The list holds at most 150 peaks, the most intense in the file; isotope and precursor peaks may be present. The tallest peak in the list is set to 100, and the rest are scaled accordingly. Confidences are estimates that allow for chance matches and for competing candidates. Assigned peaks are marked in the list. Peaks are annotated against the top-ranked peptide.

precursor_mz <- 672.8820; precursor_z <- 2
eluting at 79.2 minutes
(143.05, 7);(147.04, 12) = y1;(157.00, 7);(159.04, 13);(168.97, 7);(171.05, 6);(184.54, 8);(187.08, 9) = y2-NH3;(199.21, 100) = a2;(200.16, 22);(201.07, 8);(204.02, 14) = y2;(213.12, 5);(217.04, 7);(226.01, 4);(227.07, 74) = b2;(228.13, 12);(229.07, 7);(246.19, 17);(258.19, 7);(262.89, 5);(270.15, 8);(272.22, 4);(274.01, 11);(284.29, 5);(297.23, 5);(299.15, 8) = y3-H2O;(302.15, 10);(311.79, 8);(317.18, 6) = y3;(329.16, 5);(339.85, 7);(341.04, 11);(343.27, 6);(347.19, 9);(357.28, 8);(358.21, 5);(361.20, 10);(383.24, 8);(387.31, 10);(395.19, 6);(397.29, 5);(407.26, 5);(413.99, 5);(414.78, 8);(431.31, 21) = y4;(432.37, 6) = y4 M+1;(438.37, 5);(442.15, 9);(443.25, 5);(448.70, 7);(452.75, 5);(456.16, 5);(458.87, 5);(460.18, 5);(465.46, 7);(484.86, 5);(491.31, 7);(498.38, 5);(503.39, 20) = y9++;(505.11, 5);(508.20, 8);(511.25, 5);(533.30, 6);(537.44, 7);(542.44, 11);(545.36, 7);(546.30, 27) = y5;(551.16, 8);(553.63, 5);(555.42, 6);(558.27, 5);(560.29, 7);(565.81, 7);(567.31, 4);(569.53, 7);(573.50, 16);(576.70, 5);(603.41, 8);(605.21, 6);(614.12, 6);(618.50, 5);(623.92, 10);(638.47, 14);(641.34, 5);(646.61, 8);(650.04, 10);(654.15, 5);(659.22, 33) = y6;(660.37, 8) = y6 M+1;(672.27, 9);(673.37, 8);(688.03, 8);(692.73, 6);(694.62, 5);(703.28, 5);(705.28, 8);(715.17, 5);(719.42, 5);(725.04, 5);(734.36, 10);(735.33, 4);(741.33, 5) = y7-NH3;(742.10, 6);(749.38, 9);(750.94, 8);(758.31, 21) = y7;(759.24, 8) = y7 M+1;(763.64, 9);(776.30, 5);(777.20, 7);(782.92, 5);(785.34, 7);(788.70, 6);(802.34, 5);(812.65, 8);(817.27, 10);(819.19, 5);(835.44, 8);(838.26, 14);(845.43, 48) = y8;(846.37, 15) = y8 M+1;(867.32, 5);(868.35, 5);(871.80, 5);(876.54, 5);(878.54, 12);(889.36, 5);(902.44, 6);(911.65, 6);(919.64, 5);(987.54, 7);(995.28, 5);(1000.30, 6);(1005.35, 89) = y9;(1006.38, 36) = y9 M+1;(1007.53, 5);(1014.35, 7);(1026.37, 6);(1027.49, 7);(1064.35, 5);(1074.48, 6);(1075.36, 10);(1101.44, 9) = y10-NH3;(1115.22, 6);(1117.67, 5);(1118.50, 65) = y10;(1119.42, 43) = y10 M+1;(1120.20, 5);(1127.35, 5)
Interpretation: IIIC[+57.0215]SVIDNIGK
Confidence: almost certain
Other possibilities: none close
Formula: C59H105N15O18S | Error: +0.9 ppm | Explained intensity: 43% | Backbone bonds with an ion: 10 of 11 | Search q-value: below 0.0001 | Organism: Filifactor alocis | Neutral mass: 1343.749 Da | Residues the ladder does not order: none

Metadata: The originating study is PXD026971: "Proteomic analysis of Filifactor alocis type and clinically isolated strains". Sampled organism(s): Filifactor alocis. Sample details: material: cells; medium: fastidious anaerobe agar; time: 3 days; extract: tryptic digest (PreOmics iST). The digestion used trypsin. The instrument was Orbitrap Fusion, and the fragmentation method was HCD. MS2 resolution: low (0.5 m/z tolerance).